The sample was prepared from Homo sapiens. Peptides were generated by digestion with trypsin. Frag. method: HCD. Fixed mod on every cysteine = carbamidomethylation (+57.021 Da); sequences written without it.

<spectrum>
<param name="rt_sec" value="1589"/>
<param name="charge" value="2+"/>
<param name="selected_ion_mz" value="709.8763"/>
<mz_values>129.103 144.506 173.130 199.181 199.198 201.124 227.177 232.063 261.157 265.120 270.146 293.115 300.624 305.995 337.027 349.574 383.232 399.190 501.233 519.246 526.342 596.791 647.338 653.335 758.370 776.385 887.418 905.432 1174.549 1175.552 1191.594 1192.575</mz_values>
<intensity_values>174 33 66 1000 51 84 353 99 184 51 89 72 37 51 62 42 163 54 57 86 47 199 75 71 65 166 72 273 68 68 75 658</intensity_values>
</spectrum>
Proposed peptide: IISSIEQ(deam)KEENK
ID confidence: high
Other contenders: none
PTMs: deamidation on Q7; Chemical formula: C60H103N15O24; Mass error: +5.6 ppm; Matched intensity: 82%; Cleavages seen: 7 of 11
Interpreted peaks: y1-H2O = 129.10, int(IS-CO) = 173.13, a2 = 199.18, int(IS) = 201.12, b2 = 227.18, y2 = 261.16, b4-H2O = 383.23, y4-H2O = 501.23, y4 = 519.25, y10²⁺ = 596.79, y5 = 647.34, y11²⁺ = 653.34, y6-H2O = 758.37, y6 = 776.39, y7-H2O = 887.42, y7 = 905.43, y10-NH3 = 1175.55, y10 = 1192.58